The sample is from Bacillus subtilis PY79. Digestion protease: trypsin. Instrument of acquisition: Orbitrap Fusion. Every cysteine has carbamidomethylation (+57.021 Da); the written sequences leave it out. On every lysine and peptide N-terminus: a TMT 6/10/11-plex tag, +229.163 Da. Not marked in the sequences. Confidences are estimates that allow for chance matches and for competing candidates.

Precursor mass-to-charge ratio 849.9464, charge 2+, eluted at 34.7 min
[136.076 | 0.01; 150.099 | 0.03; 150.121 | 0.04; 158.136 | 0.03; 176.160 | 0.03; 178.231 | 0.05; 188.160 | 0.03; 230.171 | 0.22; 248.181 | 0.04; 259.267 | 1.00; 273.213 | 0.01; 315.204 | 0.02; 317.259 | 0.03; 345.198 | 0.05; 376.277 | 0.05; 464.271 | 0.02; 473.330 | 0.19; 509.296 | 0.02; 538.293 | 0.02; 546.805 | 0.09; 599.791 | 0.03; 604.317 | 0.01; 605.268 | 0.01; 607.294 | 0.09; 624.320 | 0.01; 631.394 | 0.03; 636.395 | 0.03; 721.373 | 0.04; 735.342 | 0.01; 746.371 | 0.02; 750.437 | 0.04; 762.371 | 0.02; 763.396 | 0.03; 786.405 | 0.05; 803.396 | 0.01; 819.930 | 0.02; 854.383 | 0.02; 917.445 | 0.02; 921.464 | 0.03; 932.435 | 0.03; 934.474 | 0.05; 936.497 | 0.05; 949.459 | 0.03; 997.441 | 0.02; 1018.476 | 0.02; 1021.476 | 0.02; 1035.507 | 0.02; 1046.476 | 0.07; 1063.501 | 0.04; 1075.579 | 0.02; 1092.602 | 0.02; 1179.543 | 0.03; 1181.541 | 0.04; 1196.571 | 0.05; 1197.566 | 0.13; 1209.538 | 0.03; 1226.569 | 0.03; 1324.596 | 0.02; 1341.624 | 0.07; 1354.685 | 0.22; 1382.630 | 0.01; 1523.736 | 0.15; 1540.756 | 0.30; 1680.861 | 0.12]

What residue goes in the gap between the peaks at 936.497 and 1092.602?
Delta = 156.105; match: arginine (R) (residue mass 156.101).

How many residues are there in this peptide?
10 amino acid residues.

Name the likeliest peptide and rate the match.
DFDRGENYPK
Confidence in the match: secure

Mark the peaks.
376.28,y(1)+
473.33,y(2)+
636.40,y(3)+
750.44,y(4)+
936.50,y(6)+
1092.60,y(7)+
546.81,y(7)++
604.32,y(8)++
345.20,b(1)+
607.29,b(3)+
763.40,b(4)+
949.46,b(6)+
1063.50,b(7)+
1226.57,b(8)+
1075.58,y(7)-NH3+
538.29,y(7)-NH3++
746.37,b(4)-NH3+
803.40,b(5)-NH3+
932.44,b(6)-NH3+
1046.48,b(7)-NH3+
1209.54,b(8)-NH3+
605.27,b(8)-NH3++
464.27,a(2)+
921.46,a(6)+
1035.51,a(7)+
136.08,Y immonium
230.17,tag ion

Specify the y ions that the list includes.
y1, y2, y3, y4, y6, y7 and y8.

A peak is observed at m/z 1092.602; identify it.
It is y(7)+ at m/z 1092.602: the last 7 residues (RGENYPK), charge 1+.

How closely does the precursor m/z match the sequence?
Calculated m/z: 849.9462; error: +0.2 ppm.